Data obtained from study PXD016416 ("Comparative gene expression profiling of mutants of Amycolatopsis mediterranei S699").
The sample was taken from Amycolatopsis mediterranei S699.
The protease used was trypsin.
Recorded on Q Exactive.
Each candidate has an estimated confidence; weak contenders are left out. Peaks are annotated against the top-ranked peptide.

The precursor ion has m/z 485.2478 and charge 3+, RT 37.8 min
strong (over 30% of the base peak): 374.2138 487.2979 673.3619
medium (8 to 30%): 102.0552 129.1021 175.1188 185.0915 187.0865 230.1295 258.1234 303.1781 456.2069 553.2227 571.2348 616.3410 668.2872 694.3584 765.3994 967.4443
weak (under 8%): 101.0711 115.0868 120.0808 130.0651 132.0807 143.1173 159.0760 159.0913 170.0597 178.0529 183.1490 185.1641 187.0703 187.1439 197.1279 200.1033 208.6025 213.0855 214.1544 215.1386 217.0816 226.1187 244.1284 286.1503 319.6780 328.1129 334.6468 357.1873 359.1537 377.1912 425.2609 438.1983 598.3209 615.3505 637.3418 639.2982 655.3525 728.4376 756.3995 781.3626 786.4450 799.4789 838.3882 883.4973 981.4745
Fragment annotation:
- 175.1188: y1 +R
- 303.1781: y2 +Q
- 374.2138: y3 +A
- 487.2979: y4 +L
- 616.3410: y5 +E
- 673.3619: y6 +G
- 786.4450: y7 +L
- 883.4973: y8 +P
- 213.0855: b2 +DP
- 328.1129: b3 +D
- 456.2069: b4 +K
- 571.2348: b5 +D
- 668.2872: b6 +P
- 334.6468: b6²⁺
- 838.3882: b8 +LG
- 286.1503: y2-NH3
- 357.1873: y3-NH3
- 655.3525: y6-H2O
- 438.1983: b4-H2O
- 553.2227: b5-H2O
- 185.0915: a2
- 159.0760: internal GE-CO
- 187.0703: internal GE
- 200.1033: internal AQ
- 244.1284: internal DK
- 359.1537: internal DKD
- 101.0711: immonium Q
- 102.0552: immonium E
First choice: DPDKDPLGELAQR
Match probability: 99%
Mods: none
Elemental formula: C61H100N18O23
Error: +0.5 ppm
Bond coverage: 11 of 12
Species: Amycolatopsis mediterranei
Stretches of unproven order: D1-P2
Probable co-eluting peptide: AWLTSEAGPDHLR [z=3] - b2 258.1234, y3 425.2609, y5 637.3418, y6 694.3584, y7 765.3994, y9 981.4745